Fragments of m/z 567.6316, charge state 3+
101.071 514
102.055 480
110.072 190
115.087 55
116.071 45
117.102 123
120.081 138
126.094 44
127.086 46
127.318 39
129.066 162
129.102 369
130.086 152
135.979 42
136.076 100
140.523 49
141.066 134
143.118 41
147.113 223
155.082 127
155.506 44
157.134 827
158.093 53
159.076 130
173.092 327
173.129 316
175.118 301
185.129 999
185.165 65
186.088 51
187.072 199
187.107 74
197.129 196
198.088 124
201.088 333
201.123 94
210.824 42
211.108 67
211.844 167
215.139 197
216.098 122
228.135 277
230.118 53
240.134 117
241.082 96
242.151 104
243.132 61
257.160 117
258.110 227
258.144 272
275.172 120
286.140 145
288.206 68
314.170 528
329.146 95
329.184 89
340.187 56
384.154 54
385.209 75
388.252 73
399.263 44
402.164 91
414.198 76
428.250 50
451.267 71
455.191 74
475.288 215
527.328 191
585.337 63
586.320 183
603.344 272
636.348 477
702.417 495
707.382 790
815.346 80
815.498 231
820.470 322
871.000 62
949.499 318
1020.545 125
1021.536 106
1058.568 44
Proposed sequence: ADVQGSQEALVQSLQK, 99%
Molecular formula: C71H121N21O27
Calculated monoisotopic mass: 1699.8741 Da
Explained intensity: 30%
Bonds covered: 11 of 15
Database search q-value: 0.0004
Taxon: Cupriavidus necator
Stretches of unproven order: A1-D2, G5-E8
Ion assignments:
101.071: Imm-Q
102.055: Imm-E
129.102: y1-H2O
130.086: y1-NH3
147.113: y1
159.076: a2
187.072: b2
257.160: y2-H2O
258.144: a3
275.172: y2
286.140: b3
388.252: y3
414.198: b4
475.288: y4
585.337: y5-H2O
586.320: y5-NH3
603.344: y5
702.417: y6
815.346: b8
815.498: y7

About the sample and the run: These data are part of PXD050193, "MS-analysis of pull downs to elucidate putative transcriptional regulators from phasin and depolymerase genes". Sample organism: Cupriavidus necator H16. Recorded for this sample: strain: Re2058/pCB113 (derived from H16); material: promoter pull-down eluate from crude protein extract; medium: mineral salts medium with canola oil and urea; treatment: promoter DNA pull-down. Protein cleavage by trypsin. Spectrometer: Q Exactive HF. Note that fragments of known charge are reported as if singly charged.